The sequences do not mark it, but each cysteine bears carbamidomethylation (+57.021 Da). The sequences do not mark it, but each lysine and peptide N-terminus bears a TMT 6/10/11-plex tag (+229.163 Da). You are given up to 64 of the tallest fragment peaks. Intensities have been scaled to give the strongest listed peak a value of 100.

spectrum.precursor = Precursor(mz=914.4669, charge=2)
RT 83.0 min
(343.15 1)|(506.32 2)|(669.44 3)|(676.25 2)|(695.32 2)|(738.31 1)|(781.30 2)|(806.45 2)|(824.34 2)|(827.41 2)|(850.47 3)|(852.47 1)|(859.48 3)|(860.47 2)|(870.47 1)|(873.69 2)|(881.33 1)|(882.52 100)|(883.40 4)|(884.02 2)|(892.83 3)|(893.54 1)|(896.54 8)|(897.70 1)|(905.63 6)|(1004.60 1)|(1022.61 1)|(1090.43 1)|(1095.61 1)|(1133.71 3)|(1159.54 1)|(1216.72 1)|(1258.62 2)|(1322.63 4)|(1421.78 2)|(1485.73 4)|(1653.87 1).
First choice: IYYHVVETGSM(+15.99)GAR
Confidence: very strong
Chemical formula: C78[13C]4H127N20[15N]O24S
Monoisotopic mass: 1826.9188 Da
Matched intensity: 10%
Bond coverage: 6 of 13
Observed mass: 1826.919 Da
Peak identities:
1485.73: y13
1322.63: y12
669.44: b3
1133.71: b7
824.34: y8
506.32: b2
1653.87: b13

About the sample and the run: The sample comes from Mus musculus. Experimental condition: strain: NIH3T3; material: cell lysate; extract: biotinylated 20(S)-hydroxycholesterol probe pulldown; method: TMT6plex labelling, real-time search. Protease: trypsin. Fragmentation type: CID. MS2 resolution: low (0.5 m/z tolerance).